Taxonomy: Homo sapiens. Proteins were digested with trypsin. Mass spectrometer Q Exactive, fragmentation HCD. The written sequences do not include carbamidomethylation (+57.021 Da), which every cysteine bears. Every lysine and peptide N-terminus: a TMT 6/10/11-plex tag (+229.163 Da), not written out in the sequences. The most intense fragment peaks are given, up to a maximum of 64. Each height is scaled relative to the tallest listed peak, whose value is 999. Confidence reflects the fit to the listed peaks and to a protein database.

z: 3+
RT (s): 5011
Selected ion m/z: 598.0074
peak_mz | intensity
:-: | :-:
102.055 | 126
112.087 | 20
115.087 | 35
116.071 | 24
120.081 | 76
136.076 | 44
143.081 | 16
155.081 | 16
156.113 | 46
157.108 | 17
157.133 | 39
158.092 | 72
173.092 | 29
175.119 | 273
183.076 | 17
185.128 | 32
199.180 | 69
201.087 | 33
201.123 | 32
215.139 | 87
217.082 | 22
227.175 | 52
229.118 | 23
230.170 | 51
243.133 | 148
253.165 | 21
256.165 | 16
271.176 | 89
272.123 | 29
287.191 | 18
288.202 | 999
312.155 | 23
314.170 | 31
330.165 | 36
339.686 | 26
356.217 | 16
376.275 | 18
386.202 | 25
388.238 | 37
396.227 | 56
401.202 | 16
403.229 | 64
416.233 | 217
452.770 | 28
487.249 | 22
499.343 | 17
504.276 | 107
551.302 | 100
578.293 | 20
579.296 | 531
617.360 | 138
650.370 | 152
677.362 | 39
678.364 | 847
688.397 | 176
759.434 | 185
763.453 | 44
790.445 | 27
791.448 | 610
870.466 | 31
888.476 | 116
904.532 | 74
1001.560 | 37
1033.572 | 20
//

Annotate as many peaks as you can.
y1 (175.119), y2 (288.202), y3 (403.229), y4 (504.276), y5 (617.360), y6 (688.397), y7 (759.434), y8 (888.476), y9 (1001.560), b1 (287.191), b2 (416.233), b3 (579.296), b4 (678.364), b5 (791.448), b6 (904.532), b7 (1033.572), y1-H2O (157.108), y1-NH3 (158.092), y2-NH3 (271.176), y3-NH3 (386.202), y4-NH3 (487.249), y8-H2O (870.466), a2 (388.238), a3 (551.302), a4 (650.370), a5 (763.453), internal-AA-CO (115.087), internal-AA (143.081), internal-AL-CO (157.133), internal-EA-CO (173.092), internal-EA-H2O (183.076), internal-AL (185.128), internal-LL-CO (199.180), internal-EA (201.087), internal-DL-CO (201.123), internal-LT (215.139), internal-TD (217.082), internal-LL (227.175), internal-DL (229.118), internal-LE (243.133), internal-AAL (256.165), internal-EAA (272.123), internal-LTD-H2O (312.155), internal-LEA (314.170), internal-LTD (330.165), internal-LLE (356.217), internal-ALTD (401.202), E immonium (102.055), R-NH3 immonium (112.087), Y immonium (136.076), tag ion (230.170)

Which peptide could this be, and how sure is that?
- GEYVLLEAALTDLR, probability 99%